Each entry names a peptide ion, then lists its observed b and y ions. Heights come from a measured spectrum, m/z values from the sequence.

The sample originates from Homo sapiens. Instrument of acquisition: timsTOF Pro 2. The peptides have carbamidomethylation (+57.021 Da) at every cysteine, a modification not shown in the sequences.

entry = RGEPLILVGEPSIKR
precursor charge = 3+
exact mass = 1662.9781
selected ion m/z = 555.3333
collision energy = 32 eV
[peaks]
1) 277.158/0.24 b5^2+
2) 300.695/0.30 y5^2+
3) 333.700/0.34 b6^2+
4) 343.172/0.28 b3
5) 365.216/0.21 y6^2+
6) 390.242/0.18 b7^2+
7) 393.727/0.31 y7^2+
8) 416.298/0.26 y3
9) 440.225/0.21 b4
10) 443.261/0.22 y8^2+
11) 499.803/0.19 y9^2+
12) 503.330/0.25 y4
13) 553.309/0.36 b5
14) 581.335/0.30 b11^2+
15) 600.383/1.00 y5
16) 666.393/0.43 b6
17) 729.425/0.28 y6
18) 745.440/0.17 b14^2+
19) 779.477/0.14 b7
20) 786.447/0.48 y7
21) 878.546/0.15 b8
22) 885.515/0.15 y8
23) 935.567/0.12 b9
24) 998.599/0.21 y9

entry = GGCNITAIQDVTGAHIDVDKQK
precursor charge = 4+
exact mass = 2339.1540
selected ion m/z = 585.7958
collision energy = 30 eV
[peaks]
1) 275.081/0.32 b3
2) 389.124/0.24 b4
3) 403.266/0.26 y3
4) 502.208/0.38 b5
5) 518.293/0.22 y4
6) 527.288/0.55 y9^2+
7) 555.799/0.73 y10^2+
8) 603.255/0.63 b6
9) 606.323/0.39 y11^2+
10) 617.362/0.25 y5
11) 655.857/0.65 y12^2+
12) 674.293/1.00 b7
13) 713.370/0.41 y13^2+
14) 732.389/0.22 y6
15) 777.400/0.67 y14^2+
16) 787.377/0.12 b8
17) 833.942/0.45 y15^2+
18) 845.473/0.21 y7
19) 869.460/0.38 y16^2+
20) 982.532/0.21 y8
21) 1030.462/0.22 b10
22) 1110.590/0.19 y10
23) 1310.706/0.16 y12

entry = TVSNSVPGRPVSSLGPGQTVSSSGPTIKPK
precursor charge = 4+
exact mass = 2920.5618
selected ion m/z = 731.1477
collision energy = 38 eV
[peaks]
1) 244.166/0.96 y2
2) 372.261/1.00 y3
3) 485.345/0.67 y4
4) 489.230/0.88 b5
5) 501.285/0.72 y10^2+
6) 550.819/0.64 y11^2+
7) 588.299/0.78 b6
8) 601.343/0.46 y12^2+
9) 665.372/0.77 y13^2+
10) 683.445/0.50 y6
11) 740.466/0.81 y7
12) 742.409/1.00 y15^2+
13) 770.920/0.86 y16^2+
14) 827.499/0.45 y8
15) 860.952/0.81 b18^2+
16) 914.531/0.06 y9
17) 1001.563/0.62 y10
18) 1091.559/0.60 b23^2+
19) 1100.631/0.94 y11
20) 1167.642/0.42 y24^2+
21) 1201.679/0.52 y12

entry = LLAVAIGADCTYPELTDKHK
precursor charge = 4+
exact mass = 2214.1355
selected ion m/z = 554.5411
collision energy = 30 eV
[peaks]
1) 298.213/0.72 b3
2) 397.281/0.64 b4
3) 468.318/1.00 b5
4) 484.264/0.77 y8^2+
5) 527.294/0.69 y4
6) 565.796/1.00 y9^2+
7) 638.424/0.83 b7
8) 741.425/0.72 y6
9) 870.468/0.59 y7
10) 967.521/0.46 y8
11) 1130.584/0.51 y9
12) 1391.662/0.37 y11

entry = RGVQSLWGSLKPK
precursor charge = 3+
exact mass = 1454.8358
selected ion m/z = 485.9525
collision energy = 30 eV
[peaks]
1) 221.132/0.05 b4^2+
2) 244.166/0.26 y2
3) 313.198/0.17 b3
4) 372.261/0.18 y3
5) 414.230/0.27 b7^2+
6) 441.257/0.17 b4
7) 485.345/0.16 y4
8) 528.289/1.00 b5
9) 572.330/0.36 y10^2+
10) 572.377/0.43 y5
11) 629.398/0.98 y6
12) 641.373/0.67 b6
13) 815.477/0.29 y7
14) 827.452/0.26 b7
15) 971.506/0.13 b9
16) 1015.594/0.12 y9

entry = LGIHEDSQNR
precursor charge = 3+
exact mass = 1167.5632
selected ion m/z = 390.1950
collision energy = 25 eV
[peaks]
1) 284.197/0.85 b3
2) 289.162/0.50 y2
3) 417.220/0.28 y3
4) 443.194/0.61 y7^2+
5) 504.252/0.68 y4
6) 528.247/0.85 y9^2+
7) 619.279/0.36 y5
8) 665.325/0.28 b6
9) 748.322/1.00 y6
10) 880.416/0.26 b8
11) 885.381/0.53 y7

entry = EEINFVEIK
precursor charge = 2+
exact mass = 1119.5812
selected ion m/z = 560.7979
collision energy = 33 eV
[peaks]
1) 260.197/0.76 y2
2) 389.239/0.45 y3
3) 486.219/0.59 b4
4) 488.308/1.00 y4
5) 635.376/0.76 y5
6) 732.356/0.65 b6
7) 749.419/0.66 y6
8) 861.399/0.65 b7
9) 862.503/0.63 y7
10) 991.546/0.59 y8

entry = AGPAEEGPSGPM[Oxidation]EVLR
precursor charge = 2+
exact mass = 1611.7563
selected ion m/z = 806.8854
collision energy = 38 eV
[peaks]
1) 288.203/1.00 y2
2) 297.156/0.57 b4
3) 426.198/0.87 b5
4) 516.314/0.58 y4
5) 555.241/0.52 b6
6) 612.262/0.59 b7
7) 760.402/0.52 y6
8) 796.347/0.32 b9
9) 817.424/0.66 y7
10) 904.456/0.77 y8
11) 1001.508/0.75 y9
12) 1058.530/0.67 y10
13) 1187.573/0.69 y11
14) 1316.615/0.43 y12